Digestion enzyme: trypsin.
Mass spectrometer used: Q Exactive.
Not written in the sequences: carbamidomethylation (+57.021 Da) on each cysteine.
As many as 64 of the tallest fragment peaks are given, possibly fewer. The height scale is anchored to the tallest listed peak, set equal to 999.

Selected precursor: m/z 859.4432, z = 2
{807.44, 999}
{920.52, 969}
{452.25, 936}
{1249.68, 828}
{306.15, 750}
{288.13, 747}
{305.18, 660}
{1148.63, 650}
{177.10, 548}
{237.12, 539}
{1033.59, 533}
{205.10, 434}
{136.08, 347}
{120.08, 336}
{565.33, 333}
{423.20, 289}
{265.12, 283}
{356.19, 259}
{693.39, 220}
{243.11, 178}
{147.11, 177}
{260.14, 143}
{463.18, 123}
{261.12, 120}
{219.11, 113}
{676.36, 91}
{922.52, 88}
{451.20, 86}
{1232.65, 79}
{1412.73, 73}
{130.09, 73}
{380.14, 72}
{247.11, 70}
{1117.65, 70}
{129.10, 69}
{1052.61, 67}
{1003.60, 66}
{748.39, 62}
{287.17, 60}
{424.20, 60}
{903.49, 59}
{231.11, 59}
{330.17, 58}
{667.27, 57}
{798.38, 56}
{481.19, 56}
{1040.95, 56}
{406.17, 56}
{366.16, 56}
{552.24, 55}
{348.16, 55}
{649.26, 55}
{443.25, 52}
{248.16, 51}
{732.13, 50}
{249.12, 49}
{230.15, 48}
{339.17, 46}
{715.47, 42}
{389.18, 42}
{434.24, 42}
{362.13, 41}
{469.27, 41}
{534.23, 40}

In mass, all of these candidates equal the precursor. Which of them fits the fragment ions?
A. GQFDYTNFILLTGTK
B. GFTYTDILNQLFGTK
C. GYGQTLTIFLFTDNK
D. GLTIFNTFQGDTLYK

GFTYTDILNQLFGTK, candidate B.

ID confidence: 0.99
Annotated peaks:
y7 807.44
y8 920.52
y4 452.25
y11 1249.68
b3 306.15
b3-H2O 288.13
y3 305.18
y10 1148.63
a2 177.10
int. TY-CO 237.12
y9 1033.59
b2 205.10
Imm-Y 136.08
y5 565.33
int. TY 265.12
int. LNQ 356.19
y6 693.39
int. NQ 243.11
y1 147.11
y6-NH3 676.36
b4-H2O 451.20
y11-NH3 1232.65
y12 1412.73
y1-NH3 130.09
int. YTD 380.14
int. TY-H2O 247.11
y1-H2O 129.10
y13-H2O(2+) 748.39
y3-H2O 287.17
y8-NH3 903.49
int. TDI 330.17
b6-H2O 667.27
int. TYTD 481.19
int. TYT 366.16
b5-H2O 552.24
int. TYT-H2O 348.16
y2 248.16
y2-H2O 230.15
y4-H2O 434.24
int. YTD-H2O 362.13
int. ILNQ 469.27